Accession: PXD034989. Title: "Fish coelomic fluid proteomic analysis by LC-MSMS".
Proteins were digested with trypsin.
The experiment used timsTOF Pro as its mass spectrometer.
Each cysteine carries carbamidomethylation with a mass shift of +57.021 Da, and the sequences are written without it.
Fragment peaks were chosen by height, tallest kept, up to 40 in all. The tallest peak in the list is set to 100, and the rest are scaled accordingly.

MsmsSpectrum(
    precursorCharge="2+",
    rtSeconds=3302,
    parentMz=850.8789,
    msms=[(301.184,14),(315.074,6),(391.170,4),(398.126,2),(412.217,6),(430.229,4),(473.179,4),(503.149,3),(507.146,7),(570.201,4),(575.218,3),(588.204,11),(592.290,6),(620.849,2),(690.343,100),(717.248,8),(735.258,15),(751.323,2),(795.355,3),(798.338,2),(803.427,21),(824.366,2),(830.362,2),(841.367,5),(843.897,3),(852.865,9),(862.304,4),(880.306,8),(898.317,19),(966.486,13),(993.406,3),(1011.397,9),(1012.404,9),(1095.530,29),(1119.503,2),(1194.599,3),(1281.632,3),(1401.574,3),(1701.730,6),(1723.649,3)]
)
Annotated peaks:
* 301.184 = y3
* 412.217 = y4-18
* 430.229 = y4
* 507.146 = b5
* 588.204 = b6-18
* 690.343 = y6
* 717.248 = b7-18
* 735.258 = b7
* 803.427 = y7
* 880.306 = b8-18
* 898.317 = b8
* 966.486 = y8
* 1011.397 = b9
* 1012.404 = b9 iso1
* 1095.530 = y9
* 1194.599 = y10
* 1281.632 = y11
Putative IDs: {"DGSCSVEYIPYEPGK": "confident, 99%"}
Molecular formula: C74H109N17O27S; Precursor error: +1.9 ppm; Bonds covered: 8 of 14; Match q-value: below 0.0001; Protein: Filamin A (flna, A0A8C9Z0G5); Neutral mass: 1699.743 Da; Order taken from the database: D1-C4, P10-Y11, P13-K15